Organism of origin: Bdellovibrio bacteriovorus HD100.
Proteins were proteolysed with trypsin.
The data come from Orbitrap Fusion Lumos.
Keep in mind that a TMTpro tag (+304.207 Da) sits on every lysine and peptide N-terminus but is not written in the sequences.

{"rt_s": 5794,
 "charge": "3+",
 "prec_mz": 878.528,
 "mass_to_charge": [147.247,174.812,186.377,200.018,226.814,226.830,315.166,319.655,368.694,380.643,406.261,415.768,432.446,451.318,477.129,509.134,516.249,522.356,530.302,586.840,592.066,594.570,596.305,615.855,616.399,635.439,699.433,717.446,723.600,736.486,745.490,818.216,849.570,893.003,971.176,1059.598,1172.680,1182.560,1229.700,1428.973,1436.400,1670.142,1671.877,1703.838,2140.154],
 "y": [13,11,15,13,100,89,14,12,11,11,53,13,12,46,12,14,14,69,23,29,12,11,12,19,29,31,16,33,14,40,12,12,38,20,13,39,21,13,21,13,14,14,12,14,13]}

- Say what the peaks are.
  y1 at 451.318, y2 at 522.356, y3 at 635.439, y4 at 736.486, y5 at 849.570, b1 at 406.261, b3 at 616.399, b4 at 717.446, b7 at 1059.598, b8 at 1172.680, b9 at 1229.700, b4-H2O at 699.433, int. LSN at 315.166

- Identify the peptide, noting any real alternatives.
  TPLTLNDLGAGLSNILTLAK
Reliability: 99%

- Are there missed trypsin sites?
  Missed cleavages: none.

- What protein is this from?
  Uncharacterized protein (Bd2680, Q6MJT8), residues 173 to 192.

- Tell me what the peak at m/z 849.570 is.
  m/z 849.570 is identified as y5, representing the last 5 residues (LTLAK), charge 1+.

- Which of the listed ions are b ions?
  b1, b3, b4, b7, b8 and b9.